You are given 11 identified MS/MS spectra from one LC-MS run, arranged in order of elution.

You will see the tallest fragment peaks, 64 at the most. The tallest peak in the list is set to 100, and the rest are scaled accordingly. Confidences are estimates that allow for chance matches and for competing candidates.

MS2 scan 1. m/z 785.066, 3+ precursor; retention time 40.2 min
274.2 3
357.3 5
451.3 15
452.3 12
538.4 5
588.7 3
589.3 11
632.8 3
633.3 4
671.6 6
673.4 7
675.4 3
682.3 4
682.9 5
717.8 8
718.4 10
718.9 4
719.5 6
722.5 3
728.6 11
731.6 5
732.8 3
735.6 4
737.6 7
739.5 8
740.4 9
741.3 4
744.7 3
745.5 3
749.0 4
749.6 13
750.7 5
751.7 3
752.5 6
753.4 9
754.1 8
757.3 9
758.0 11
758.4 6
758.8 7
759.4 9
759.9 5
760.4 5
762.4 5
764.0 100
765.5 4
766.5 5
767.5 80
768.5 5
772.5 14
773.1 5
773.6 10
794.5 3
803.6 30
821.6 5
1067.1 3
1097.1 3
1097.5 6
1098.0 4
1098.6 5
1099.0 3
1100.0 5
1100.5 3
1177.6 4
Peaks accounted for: {"451.3": "y1 +K(+304.21)", "538.4": "y2 +S", "675.4": "y3 +H", "772.5": "y4 +P", "762.4": "b5", "1177.6": "b8 +YHD", "632.8": "b9++ +S", "745.5": "b5-NH3", "589.3": "b8++ or y8++"}
Potential peptides:
1. (+304.21)-NANSAYHDSVAM(+15.99)PHSK(+304.21): 0.90
Matched intensity: 11%
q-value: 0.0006
Source protein: Small ribosomal subunit protein uS8 (rpsH, A0A291QE98)
Residues whose order the peaks leave open: N1-A5, Y6-D8, V10-M12

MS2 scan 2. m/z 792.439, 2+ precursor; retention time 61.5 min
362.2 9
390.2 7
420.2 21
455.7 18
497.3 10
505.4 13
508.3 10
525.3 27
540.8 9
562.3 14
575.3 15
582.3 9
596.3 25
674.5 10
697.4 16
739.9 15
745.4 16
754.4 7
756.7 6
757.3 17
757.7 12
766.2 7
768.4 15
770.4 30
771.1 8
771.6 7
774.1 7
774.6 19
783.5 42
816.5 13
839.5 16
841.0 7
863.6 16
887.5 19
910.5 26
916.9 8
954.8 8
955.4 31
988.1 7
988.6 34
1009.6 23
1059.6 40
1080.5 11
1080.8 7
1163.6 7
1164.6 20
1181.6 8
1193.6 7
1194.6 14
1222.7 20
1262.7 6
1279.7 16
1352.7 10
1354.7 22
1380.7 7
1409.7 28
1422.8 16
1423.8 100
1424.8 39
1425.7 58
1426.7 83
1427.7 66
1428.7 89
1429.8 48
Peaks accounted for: {"575.3": "y5", "674.5": "y6 +V", "745.4": "y7 +A", "816.5": "y8 +A", "887.5": "y9 +A", "988.6": "y10 +T", "1059.6": "y11 +A", "1222.7": "y12 +Y", "362.2": "b1 +(+304.21)-G", "525.3": "b2 +Y", "596.3": "b3 +A", "697.4": "b4 +T", "768.4": "b5 +A", "839.5": "b6 +A", "910.5": "b7 +A", "1009.6": "b8 +V", "1080.5": "b9 +A", "1181.6": "b10 +T", "1409.7": "b12 +VE", "508.3": "b2-NH3", "1163.6": "b10-H2O", "1262.7": "b11-H2O", "497.3": "a2", "783.5": "prec-H2O++"}
Potential peptides:
1. (+304.21)-GYATAAAVATVER: 0.99
Matched intensity: 33%
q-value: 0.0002
Source protein: N-acetyltransferase domain-containing protein (KY5_4702c, A0A291QD53)
Residues whose order the peaks leave open: V11-E12

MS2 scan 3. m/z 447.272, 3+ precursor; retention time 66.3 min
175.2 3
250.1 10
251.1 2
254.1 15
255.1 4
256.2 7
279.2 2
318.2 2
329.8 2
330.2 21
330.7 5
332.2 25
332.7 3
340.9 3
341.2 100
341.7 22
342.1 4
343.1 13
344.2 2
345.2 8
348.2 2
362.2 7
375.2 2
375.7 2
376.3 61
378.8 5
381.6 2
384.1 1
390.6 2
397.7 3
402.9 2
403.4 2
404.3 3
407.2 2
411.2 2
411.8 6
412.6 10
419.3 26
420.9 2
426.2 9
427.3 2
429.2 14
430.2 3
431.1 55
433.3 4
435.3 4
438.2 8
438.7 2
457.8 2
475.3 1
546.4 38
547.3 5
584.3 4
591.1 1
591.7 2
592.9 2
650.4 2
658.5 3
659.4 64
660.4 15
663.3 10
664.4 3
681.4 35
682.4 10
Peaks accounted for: {"175.2": "y1 +R", "426.2": "y4 +PGP", "584.3": "y6 +GT", "681.4": "y7 +P", "341.2": "y7++", "397.7": "y8++ +L", "433.3": "y9++ +A", "362.2": "b1 +(+304.21)-G", "546.4": "b3 +LA", "659.4": "b4 +L", "330.2": "b4++", "378.8": "b5++ +P", "457.8": "b7++ +GT", "254.1": "y2-H2O", "663.3": "y7-H2O", "332.2": "y7-H2O++", "427.3": "y4 isotope", "547.3": "b3 isotope", "660.4": "b4 isotope", "682.4": "y7 isotope"}
Potential peptides:
1. (+304.21)-GLALPGTPGPR: 0.99
Matched intensity: 54%
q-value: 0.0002
Source protein: Histidine N-alpha-methyltransferase (egtD, A0A291QLZ0)
Residues whose order the peaks leave open: G6-T7, P8-P10

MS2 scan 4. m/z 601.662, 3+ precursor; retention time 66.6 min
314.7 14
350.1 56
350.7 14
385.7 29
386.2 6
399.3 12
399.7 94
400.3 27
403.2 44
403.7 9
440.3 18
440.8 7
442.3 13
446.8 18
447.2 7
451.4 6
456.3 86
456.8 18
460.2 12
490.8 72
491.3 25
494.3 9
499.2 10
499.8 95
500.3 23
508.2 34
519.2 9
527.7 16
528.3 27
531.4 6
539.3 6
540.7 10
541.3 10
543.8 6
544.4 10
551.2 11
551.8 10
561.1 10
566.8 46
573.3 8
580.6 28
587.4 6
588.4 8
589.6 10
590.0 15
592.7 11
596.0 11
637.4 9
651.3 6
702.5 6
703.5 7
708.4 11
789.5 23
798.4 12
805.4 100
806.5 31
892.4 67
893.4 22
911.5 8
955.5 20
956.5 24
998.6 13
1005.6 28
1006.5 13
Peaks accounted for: {"651.3": "y5", "708.4": "y6 +G", "805.4": "y7 +P", "403.2": "y7++", "892.4": "y8 +S", "446.8": "y8++", "1005.6": "y9 +L", "588.4": "y11++ +AV", "442.3": "b1 +(+304.21)-H", "314.7": "b3++ +AD", "350.1": "b4++ +A", "798.4": "b5 +V", "399.7": "b5++", "911.5": "b6 +L", "456.3": "b6++", "998.6": "b7 +S", "499.8": "b7++", "399.3": "y3-H2O", "543.8": "y10-H2O++", "490.8": "b7-H2O++", "539.3": "b8-H2O++", "596.0": "prec-H2O+++", "806.5": "y7 isotope", "893.4": "y8 isotope", "1006.5": "y9 isotope"}
Potential peptides:
1. (+304.21)-HADAVLSPGAYLER: 0.99
Matched intensity: 59%
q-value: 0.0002
Source protein: Trans-aconitate 2-methyltransferase (tam, A0A291QA42)
Residues whose order the peaks leave open: A2-D3, A10-R14

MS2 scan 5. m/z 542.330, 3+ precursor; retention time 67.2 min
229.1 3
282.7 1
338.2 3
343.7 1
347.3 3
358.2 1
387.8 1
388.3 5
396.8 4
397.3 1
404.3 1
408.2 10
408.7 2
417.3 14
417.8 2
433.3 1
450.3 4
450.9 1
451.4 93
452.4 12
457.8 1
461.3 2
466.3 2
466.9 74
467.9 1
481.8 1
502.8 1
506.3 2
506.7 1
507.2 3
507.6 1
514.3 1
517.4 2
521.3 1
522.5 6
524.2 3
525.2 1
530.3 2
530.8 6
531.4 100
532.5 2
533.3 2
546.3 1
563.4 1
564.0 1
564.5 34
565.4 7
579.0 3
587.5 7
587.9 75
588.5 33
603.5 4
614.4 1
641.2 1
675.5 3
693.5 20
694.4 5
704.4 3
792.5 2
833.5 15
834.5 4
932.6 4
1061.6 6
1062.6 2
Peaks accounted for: {"451.4": "y1 +K(+304.21)", "564.5": "y2 +L", "693.5": "y3 +E", "347.3": "y3++", "396.8": "y4++ +V", "603.5": "b4", "704.4": "b5 +T", "833.5": "b6 +E", "417.3": "b6++", "932.6": "b7 +V", "466.9": "b7++", "1061.6": "b8 +E", "531.4": "b8++", "587.9": "b9++ +L", "675.5": "y3-H2O", "408.2": "b6-H2O++", "579.0": "b9-H2O++", "452.4": "y1 isotope", "565.4": "y2 isotope", "694.4": "y3 isotope", "834.5": "b6 isotope", "1062.6": "b8 isotope"}
Potential peptides:
1. (+304.21)-VGAATEVELK(+304.21): 0.99
Matched intensity: 81%
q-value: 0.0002
Residues whose order the peaks leave open: V1-A4

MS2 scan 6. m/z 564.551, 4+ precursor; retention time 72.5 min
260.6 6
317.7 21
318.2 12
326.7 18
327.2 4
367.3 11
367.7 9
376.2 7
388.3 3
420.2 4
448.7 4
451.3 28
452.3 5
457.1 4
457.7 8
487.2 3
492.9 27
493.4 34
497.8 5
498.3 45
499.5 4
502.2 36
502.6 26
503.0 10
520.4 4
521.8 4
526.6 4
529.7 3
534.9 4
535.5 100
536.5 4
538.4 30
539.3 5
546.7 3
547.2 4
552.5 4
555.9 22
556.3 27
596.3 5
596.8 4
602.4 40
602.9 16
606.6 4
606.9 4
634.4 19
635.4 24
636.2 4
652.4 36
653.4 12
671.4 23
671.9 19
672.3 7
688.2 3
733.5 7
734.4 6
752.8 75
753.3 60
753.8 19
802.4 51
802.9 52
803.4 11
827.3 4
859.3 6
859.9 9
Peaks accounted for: {"451.3": "y1 +K(+304.21)", "538.4": "y2 +S", "652.4": "y3 +N", "326.7": "y3++", "556.3": "y11+++", "420.2": "b1 +(+304.21)-D", "492.9": "b6++", "671.4": "b9++ +GNW", "752.8": "b10++ +Y", "802.9": "b11++ +V", "520.4": "y2-H2O", "634.4": "y3-H2O", "635.4": "y3-NH3", "733.5": "y4-H2O", "452.3": "y1 isotope", "539.3": "y2 isotope", "636.2": "y3-NH3 isotope", "653.4": "y3 isotope"}
Potential peptides:
1. (+304.21)-DVAWHAGNWYVNSK(+304.21): 0.99
Matched intensity: 37%
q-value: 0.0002
Source protein: N-acetylmuramoyl-L-alanine amidase (KY5_7686c, A0A291QMJ0)
Residues whose order the peaks leave open: V2-A3, W4-A6, G7-W9

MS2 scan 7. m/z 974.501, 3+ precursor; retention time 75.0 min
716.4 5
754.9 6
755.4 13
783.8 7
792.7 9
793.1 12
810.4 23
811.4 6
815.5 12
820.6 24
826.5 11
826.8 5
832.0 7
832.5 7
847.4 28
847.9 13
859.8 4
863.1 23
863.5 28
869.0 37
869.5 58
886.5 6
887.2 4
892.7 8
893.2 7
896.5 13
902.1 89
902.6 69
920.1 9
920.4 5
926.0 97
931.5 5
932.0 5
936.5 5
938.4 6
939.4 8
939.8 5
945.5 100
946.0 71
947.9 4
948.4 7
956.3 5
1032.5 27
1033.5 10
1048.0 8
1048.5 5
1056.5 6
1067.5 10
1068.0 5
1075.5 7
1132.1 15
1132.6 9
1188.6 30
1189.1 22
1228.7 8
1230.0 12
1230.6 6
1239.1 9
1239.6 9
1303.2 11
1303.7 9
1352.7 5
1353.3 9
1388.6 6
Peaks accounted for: {"1032.5": "y9", "1228.7": "y11 +PV", "1056.5": "y19++", "810.4": "b5", "938.4": "b6 +Q", "1075.5": "b7 +H", "847.4": "b13++", "945.5": "b15++ +PV", "1067.5": "b17++ +PF", "1132.1": "b18++ +E", "1188.6": "b19++ +I", "1239.1": "b20++ +T", "1303.2": "b21++ +Q", "869.5": "b21+++", "1352.7": "b22++ +V", "902.1": "b22+++", "926.0": "b23+++ +A", "811.4": "b5 isotope", "1033.5": "y9 isotope"}
Potential peptides:
1. (+304.21)-VYAGDQHPHGAQQPVPFEITQVAQ: 0.99
Matched intensity: 49%
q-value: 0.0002
Source protein: Large ribosomal subunit protein uL13 (rplM, A0A291QEI3)
Residues whose order the peaks leave open: V1-D5, P8-Q13, P14-V15, P16-F17

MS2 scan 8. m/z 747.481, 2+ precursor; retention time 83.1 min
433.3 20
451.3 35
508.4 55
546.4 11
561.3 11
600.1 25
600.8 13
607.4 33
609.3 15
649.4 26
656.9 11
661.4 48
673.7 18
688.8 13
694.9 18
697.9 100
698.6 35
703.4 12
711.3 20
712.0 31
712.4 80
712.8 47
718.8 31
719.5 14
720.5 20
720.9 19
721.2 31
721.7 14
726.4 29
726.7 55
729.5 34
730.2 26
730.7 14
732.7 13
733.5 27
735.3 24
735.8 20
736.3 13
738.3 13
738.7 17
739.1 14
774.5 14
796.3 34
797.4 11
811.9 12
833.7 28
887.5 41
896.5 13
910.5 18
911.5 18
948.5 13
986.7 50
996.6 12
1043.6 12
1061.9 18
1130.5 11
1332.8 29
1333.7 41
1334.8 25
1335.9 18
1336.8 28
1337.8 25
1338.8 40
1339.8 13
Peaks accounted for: {"451.3": "y1 +K(+304.21)", "508.4": "y2 +G", "607.4": "y3 +V", "720.5": "y4 +L", "833.7": "y5 +L", "948.5": "y6 +D", "433.3": "b1 +(+304.21)-Q", "546.4": "b2 +L", "661.4": "b3 +D", "774.5": "b4 +L", "887.5": "b5 +L", "986.7": "b6 +V", "1043.6": "b7 +G", "738.7": "prec-H2O++"}
Potential peptides:
1. (+304.21)-QLDLLVGK(+304.21): 0.99
Matched intensity: 24%
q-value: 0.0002
Source protein: Beta-lactamase-related domain-containing protein (KY5_0637, A0A291Q2D5)
Residues whose order the peaks leave open: none

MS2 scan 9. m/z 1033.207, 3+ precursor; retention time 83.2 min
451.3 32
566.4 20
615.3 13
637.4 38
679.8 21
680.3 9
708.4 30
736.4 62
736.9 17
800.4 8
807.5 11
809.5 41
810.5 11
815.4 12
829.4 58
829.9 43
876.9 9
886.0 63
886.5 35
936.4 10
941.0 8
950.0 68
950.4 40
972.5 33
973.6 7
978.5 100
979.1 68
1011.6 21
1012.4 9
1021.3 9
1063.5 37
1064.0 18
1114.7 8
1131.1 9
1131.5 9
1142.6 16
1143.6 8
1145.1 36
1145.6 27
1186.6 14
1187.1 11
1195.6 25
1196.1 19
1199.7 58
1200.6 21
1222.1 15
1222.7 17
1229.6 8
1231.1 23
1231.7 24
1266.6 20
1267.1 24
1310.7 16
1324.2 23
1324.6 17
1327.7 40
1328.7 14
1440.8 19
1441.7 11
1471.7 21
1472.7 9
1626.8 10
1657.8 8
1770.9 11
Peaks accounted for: {"451.3": "y1 +K(+304.21)", "566.4": "y2 +D", "637.4": "y3 +A", "708.4": "y4 +A", "809.5": "y5 +T", "972.5": "y6 +Y", "1142.6": "y8 +IG", "1199.7": "y9 +G", "1327.7": "y10 +Q", "1440.8": "y11 +I", "1626.8": "y12 +W", "1114.7": "b8", "1229.6": "b9 +D", "615.3": "b9++", "679.8": "b10++ +E", "1471.7": "b11 +L", "736.4": "b11++", "1657.8": "b12 +W", "829.4": "b12++", "1770.9": "b13 +I", "886.0": "b13++", "950.0": "b14++ +Q", "978.5": "b15++ +G", "1063.5": "b17++ +IG", "1145.1": "b18++ +Y", "1195.6": "b19++ +T", "1231.1": "b20++ +A", "1266.6": "b21++ +A", "1324.2": "b22++ +D", "1011.6": "y7-H2O", "1310.7": "y10-NH3", "876.9": "b13-H2O++", "941.0": "b14-H2O++", "1186.6": "b19-H2O++", "810.5": "y5 isotope", "973.6": "y6 isotope", "1012.4": "y7-H2O isotope", "1143.6": "y8 isotope", "1200.6": "y9 isotope", "1328.7": "y10 isotope", "1441.7": "y11 isotope", "1472.7": "b11 isotope"}
Potential peptides:
1. (+304.21)-SGNVHTVDDELWIQGIGYTAADK(+304.21): 0.99
Matched intensity: 71%
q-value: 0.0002
Source protein: Vitamin B12 ABC transporter, B12-binding component BtuF (KY5_3634, A0A291QAK3)
Residues whose order the peaks leave open: S1-D8, I16-G17

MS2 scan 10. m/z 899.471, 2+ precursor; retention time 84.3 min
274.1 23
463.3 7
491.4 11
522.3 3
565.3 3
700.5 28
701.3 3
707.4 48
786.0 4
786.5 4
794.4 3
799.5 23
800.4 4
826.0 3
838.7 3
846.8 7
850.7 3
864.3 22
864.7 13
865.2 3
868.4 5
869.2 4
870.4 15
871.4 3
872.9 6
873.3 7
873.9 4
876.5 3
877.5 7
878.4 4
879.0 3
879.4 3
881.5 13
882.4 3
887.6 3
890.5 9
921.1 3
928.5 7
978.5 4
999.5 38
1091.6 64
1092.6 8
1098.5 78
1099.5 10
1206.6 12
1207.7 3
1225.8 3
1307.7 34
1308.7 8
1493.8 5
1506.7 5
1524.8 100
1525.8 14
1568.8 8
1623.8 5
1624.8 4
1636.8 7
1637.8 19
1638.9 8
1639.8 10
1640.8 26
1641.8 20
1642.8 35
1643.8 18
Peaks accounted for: {"274.1": "y2 +VR", "700.5": "y6", "799.5": "y7 +V", "928.5": "y8 +E", "1091.6": "y9 +Y", "1206.6": "y10 +D", "1307.7": "y11 +T", "491.4": "b1 +(+304.21)-W", "707.4": "b3 +TD", "870.4": "b4 +Y", "999.5": "b5 +E", "1098.5": "b6 +V", "1524.8": "b10", "1623.8": "b11 +V", "1506.7": "b10-H2O", "463.3": "a1", "890.5": "prec-H2O++", "701.3": "y6 isotope", "800.4": "y7 isotope", "871.4": "b4 isotope", "1092.6": "y9 isotope", "1099.5": "b6 isotope", "1207.7": "y10 isotope", "1308.7": "y11 isotope", "1525.8": "b10 isotope", "1624.8": "b11 isotope"}
Potential peptides:
1. (+304.21)-WTDYEVPTLDVR: 0.98
Matched intensity: 65%
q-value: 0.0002
Source protein: PAC2 family protein (KY5_1950c, A0A291Q5Z8)
Residues whose order the peaks leave open: P7-D10

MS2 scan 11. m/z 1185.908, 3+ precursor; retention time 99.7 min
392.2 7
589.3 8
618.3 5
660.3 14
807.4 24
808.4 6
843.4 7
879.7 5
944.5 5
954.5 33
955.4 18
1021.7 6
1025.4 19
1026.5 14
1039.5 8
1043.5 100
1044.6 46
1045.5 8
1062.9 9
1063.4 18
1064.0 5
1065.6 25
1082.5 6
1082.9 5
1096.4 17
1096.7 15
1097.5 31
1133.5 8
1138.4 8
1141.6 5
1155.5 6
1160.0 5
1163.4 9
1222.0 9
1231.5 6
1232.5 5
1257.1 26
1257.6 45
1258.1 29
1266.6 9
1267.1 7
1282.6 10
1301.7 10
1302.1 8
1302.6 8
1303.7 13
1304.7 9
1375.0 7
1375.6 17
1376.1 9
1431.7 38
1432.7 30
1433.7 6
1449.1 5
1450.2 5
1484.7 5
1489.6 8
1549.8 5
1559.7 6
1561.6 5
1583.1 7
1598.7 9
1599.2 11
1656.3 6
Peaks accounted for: {"589.3": "y5", "660.3": "y6 +A", "954.5": "y8 +FF", "1025.4": "y9 +A", "1096.7": "y10 +A", "1282.6": "y12 +SV", "1063.4": "y20++", "392.2": "b1 +(+304.21)-S", "618.3": "b3 +PE", "944.5": "b7", "1043.5": "b8 +V", "1303.7": "b10 +PY", "1431.7": "b11 +Q", "1266.6": "b22++", "1301.7": "b23++ +A", "1375.6": "b24++ +F", "1484.7": "b26++ +FA", "1598.7": "b28++ +EV", "807.4": "y7 or y15++", "1257.1": "y23++ or b22-H2O++", "955.4": "y8 isotope", "1026.5": "y9 isotope", "1044.6": "b8 isotope", "1304.7": "b10 isotope", "1432.7": "b11 isotope"}
Potential peptides:
1. (+304.21)-SPEGPGDVPYQPVDVTSDESVAAFFAEVDAR: 0.90
Matched intensity: 57%
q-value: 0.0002
Source protein: Short-chain dehydrogenase/reductase SDR (KY5_0701, A0A291Q1X7)
Residues whose order the peaks leave open: P2-E3, G4-D7, P9-Y10, P12-E19, S20-V21, E27-V28, D29-R31

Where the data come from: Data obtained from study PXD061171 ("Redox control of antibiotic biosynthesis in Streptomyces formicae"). The sample was obtained from Streptomyces formicae. Experimental condition: material: whole-cell biomass; medium: SFM agar; time: 5 days growth. The peptides come from proteins digested with trypsin. Instrument: Orbitrap Eclipse; fragmentation: CID. Fragment m/z values are accurate only to about 0.5.